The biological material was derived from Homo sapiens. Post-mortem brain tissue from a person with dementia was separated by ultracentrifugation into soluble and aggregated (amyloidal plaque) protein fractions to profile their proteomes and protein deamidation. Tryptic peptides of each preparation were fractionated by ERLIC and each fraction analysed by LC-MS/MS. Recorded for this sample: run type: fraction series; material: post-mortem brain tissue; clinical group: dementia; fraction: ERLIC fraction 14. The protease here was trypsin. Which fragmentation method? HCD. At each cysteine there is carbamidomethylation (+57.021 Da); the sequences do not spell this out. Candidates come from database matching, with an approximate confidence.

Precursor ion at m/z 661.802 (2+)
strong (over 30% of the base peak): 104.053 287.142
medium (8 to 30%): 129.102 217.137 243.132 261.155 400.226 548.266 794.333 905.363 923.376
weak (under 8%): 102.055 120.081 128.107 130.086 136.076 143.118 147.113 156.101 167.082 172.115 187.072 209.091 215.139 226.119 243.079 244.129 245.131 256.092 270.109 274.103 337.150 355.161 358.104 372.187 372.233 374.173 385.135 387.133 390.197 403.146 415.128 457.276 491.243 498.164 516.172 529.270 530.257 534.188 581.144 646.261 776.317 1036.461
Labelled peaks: y1 +K (147.113), y2 +N (261.155), y3 +E (390.197), y4 +T (491.243), y5 +G (548.266), y7 +MD (794.333), y8 +E (923.376), y9 +I (1036.461), b1 +[Acetyl]-L (156.101), b2 +M (287.142), b3 +I (400.226), b4 +E (529.270), y1-H2O (129.102), y1-NH3 (130.086), y2-NH3 (244.129), y3-H2O (372.187), y5-H2O (530.257), y6-NH3 (646.261), y7-H2O (776.317), y8-H2O (905.363), a1 (128.107), a3 (372.233), internal IE-CO (215.139), internal MI-CO (217.137), internal IE (243.132), internal MI (245.131), internal DGT-H2O (256.092), internal DGT (274.103), internal MIE (374.173), internal DGTE (403.146), imm(E) (102.055), imm(M) (104.053)
Candidate: [Acetyl]-LMIEMDGTENK (0.99)
PTMs: acetylation on the N-terminus | Theoretical neutral mass: 1321.5894 Da | Source protein: Alpha-enolase (ENO1, P06733) | Residues: 93-103 | Taxon: Homo sapiens | Precursor neutral mass: 1321.589 Da | Order taken from the database: M5-D6